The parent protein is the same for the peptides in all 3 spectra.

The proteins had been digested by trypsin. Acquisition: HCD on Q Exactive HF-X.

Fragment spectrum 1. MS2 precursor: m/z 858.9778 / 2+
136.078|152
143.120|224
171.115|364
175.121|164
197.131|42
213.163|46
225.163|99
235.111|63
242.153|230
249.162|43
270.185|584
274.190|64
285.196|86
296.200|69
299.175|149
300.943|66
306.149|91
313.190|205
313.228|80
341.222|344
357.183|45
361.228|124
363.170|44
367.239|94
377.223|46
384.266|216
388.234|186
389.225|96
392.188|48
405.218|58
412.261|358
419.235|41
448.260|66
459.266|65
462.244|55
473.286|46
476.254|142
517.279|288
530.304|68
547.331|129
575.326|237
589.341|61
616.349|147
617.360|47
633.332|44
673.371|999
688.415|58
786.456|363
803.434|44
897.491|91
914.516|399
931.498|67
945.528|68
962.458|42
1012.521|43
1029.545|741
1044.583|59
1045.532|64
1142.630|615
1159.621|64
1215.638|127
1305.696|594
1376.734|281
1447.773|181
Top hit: GIVAAYLDQIGVENVR (99%)
Fragment matches: 136.078 (imm(Y)), 143.120 (a2), 171.115 (b2), 175.121 (y1), 213.163 (internal IV), 235.111 (internal AY), 270.185 (b3), 274.190 (y2), 299.175 (internal QIG), 306.149 (internal AAY), 313.228 (a4), 341.222 (b4), 357.183 (internal LDQ), 384.266 (a5), 388.234 (y3), 392.188 (internal YLD), 405.218 (internal VAAY), 412.261 (b5), 419.235 (internal AAYL), 517.279 (y4), 547.331 (a6), 575.326 (b6), 616.349 (y5), 673.371 (y6), 688.415 (b7), 786.456 (y7), 803.434 (b8), 897.491 (y8-NH3), 914.516 (y8), 931.498 (b9), 1012.521 (y9-NH3), 1029.545 (y9), 1044.583 (b10), 1142.630 (y10), 1305.696 (y11), 1376.734 (y12), 1447.773 (y13)
Likely interfering peptide: LAGFIGLDQVDIQEAK/2 at m/z 858.97, with 242.153 (b3), 389.225 (b4), 1045.532 (y9), 1215.638 (y11)

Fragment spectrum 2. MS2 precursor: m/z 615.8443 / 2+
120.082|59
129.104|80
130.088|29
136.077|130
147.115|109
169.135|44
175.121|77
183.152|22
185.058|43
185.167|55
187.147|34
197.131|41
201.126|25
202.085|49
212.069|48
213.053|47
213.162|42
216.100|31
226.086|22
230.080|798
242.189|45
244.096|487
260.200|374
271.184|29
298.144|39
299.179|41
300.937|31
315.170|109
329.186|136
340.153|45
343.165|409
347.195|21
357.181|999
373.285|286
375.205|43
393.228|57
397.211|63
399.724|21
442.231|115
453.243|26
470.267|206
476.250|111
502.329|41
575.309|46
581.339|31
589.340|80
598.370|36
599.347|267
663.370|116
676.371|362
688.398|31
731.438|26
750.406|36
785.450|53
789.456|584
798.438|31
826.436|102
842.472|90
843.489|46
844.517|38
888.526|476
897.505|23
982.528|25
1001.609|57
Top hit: DNIVLSLTAER (99%)
Fragment matches: 175.121 (y1), 185.167 (internal IV-CO), 201.126 (internal LS), 202.085 (a2), 212.069 (b2-H2O), 213.053 (b2-NH3), 213.162 (internal IV), 230.080 (b2), 315.170 (a3), 343.165 (b3), 375.205 (y3), 442.231 (b4), 476.250 (y4), 589.340 (y5), 676.371 (y6), 789.456 (y7), 888.526 (y8), 1001.609 (y9)

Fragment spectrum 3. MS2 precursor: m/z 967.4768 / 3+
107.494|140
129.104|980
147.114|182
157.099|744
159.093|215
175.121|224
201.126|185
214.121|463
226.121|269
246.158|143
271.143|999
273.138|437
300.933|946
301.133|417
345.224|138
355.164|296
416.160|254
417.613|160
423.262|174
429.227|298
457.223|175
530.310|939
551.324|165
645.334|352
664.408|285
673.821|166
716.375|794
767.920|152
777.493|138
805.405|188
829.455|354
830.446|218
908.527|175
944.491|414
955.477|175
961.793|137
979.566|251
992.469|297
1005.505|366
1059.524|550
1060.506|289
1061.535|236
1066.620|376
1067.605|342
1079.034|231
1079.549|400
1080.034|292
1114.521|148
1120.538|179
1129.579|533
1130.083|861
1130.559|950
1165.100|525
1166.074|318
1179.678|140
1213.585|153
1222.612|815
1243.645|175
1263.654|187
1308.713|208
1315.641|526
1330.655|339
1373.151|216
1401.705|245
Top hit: GVNWDATFTALDHAASLADDIADGQVAR (99%)
Fragment matches: 129.104 (a2), 157.099 (b2), 159.093 (imm(W)), 175.121 (y1), 201.126 (internal SL), 214.121 (internal VN), 246.158 (y2), 271.143 (b3), 273.138 (internal NW-CO), 301.133 (internal NW), 345.224 (y3), 416.160 (internal NWD), 429.227 (a4), 457.223 (b4), 530.310 (y5), 645.334 (y6), 716.375 (y7), 805.405 (y16++), 829.455 (y8), 944.491 (y9), 961.793 (parent-NH3+++), 992.469 (b9), 1005.505 (y20++), 1059.524 (y10), 1079.034 (y21++), 1120.538 (y22-H2O++), 1129.579 (y22++), 1130.083 (y22++ M+1), 1130.559 (y11), 1165.100 (y23++), 1213.585 (y24-H2O++), 1222.612 (y24++), 1243.645 (y12), 1315.641 (y25++), 1330.655 (y13), 1401.705 (y14)

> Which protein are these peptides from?
Phenylalanine--tRNA ligase beta subunit (pheT, A0AB35FXQ7, Leuconostoc gelidum).

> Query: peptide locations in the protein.
GVNWDATFTALDHAASLADDIADGQVAR (384-411), DNIVLSLTAER (422-432), GIVAAYLDQIGVENVR (643-658).

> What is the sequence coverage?
55/819 residues (7%).